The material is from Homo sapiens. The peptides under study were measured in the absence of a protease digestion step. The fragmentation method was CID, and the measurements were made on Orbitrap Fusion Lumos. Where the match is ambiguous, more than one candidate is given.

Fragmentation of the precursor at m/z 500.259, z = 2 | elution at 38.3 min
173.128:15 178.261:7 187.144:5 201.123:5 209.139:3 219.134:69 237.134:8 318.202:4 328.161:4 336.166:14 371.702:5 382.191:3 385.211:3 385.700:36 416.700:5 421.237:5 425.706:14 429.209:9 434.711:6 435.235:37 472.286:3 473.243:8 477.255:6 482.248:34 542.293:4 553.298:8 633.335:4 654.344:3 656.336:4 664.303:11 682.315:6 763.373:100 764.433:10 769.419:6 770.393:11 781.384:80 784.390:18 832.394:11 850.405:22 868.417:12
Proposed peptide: ETTNHVVSI
Reliability: high
Formula: C42H70N12O16
Calculated monoisotopic mass: 998.5033 Da
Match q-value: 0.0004
Protein: Zinc fingers and homeoboxes protein 2 (ZHX2, Q9Y6X8)
Position in protein: 157-165
Stretches of unproven order: E1-T2, T3-V6
Annotation: {"763.373": "b7-H2O+", "781.384": "b7+", "219.134": "y2+", "850.405": "b8-H2O+", "425.706": "b8-H2O++", "868.417": "b8+", "664.303": "b6-H2O+", "237.134": "internal-HV", "434.711": "b8++", "769.419": "y7+", "682.315": "b6+", "201.123": "y2-H2O+", "318.202": "y3+", "382.191": "b7-H2O++", "385.211": "y7++", "209.139": "internal-HV-CO"}